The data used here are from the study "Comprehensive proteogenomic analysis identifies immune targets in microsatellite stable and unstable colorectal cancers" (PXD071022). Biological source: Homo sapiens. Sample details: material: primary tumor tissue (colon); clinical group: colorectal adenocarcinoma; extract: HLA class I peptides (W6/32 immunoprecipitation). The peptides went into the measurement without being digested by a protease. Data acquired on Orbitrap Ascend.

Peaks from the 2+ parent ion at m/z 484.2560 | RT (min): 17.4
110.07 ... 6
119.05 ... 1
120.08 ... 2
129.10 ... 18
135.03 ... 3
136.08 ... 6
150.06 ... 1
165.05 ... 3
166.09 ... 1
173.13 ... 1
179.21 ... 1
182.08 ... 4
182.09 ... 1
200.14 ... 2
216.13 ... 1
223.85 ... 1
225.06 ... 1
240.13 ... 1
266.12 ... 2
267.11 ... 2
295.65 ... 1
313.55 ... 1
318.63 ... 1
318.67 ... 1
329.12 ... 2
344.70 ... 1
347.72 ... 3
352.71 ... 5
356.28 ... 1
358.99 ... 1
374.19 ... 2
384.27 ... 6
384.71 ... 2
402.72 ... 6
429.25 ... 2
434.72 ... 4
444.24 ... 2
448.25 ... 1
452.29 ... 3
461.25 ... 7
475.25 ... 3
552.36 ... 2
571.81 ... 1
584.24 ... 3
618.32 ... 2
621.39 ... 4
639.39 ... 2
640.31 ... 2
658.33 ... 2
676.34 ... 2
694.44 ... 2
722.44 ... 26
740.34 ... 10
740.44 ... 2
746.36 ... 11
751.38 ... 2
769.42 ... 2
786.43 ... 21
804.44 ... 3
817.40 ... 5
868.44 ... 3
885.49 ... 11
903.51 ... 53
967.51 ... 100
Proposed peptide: VKRPASM(ox)Y, 0.99
Modifications: oxidation on M7
Error: +1.8 ppm
Explained intensity: 55%
Backbone bonds with an ion: 6 of 7
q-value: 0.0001
Protein's organism: Homo sapiens
Matched peaks:
| m/z | ion |
|---|---|
| 136.08 | immonium Y |
| 182.08 | y1 |
| 329.12 | y2 |
| 356.28 | a3 |
| 384.27 | b3 |
| 384.71 | b7-H2O++ |
| 402.72 | y7-CH4SO++ |
| 434.72 | y7++ |
| 475.25 | prec-H2O++ |
| 552.36 | b5 |
| 584.24 | y5 |
| 621.39 | b6-H2O |
| 639.39 | b6 |
| 676.34 | y6-CH4SO |
| 722.44 | b7-CH4SO |
| 740.34 | y6 |
| 786.43 | b7 |
| 804.44 | y7-CH4SO |
| 868.44 | y7 |
| 967.51 | prec |